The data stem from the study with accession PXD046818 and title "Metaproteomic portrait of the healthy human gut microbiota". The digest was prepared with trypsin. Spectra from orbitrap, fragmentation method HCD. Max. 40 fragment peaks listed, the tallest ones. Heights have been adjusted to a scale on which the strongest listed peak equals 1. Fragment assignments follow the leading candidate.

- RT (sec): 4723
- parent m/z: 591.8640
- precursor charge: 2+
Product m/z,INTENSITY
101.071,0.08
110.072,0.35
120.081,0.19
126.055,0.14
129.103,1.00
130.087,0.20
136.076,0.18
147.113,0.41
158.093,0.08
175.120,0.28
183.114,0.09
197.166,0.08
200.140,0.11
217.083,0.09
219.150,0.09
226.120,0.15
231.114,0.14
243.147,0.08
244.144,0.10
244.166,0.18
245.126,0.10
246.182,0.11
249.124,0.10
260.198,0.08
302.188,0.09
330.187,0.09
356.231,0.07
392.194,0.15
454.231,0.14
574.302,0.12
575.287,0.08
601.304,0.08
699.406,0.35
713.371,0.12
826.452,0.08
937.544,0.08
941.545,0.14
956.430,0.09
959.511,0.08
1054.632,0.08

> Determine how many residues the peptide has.
A total of 10 residues.

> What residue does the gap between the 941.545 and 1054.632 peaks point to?
The gap comes to 113.087. The residue that fits is leucine or isoleucine (L/I), residue mass 113.084.

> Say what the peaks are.
| m/z | ion |
|---|---|
| 129.103 | y1-H2O+ |
| 147.113 | y1+ |
| 699.406 | y6+ |
| 130.087 | y1-NH3+ |
| 941.545 | y8+ |
| 454.231 | internal PDLQ |
| 246.182 | y2+ |
| 937.544 | b8+ |
| 1054.632 | y9+ |
| 101.071 | immonium Q |
| 356.231 | b3+ |

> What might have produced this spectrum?
KLNKPDLQVK
Reliability: 99%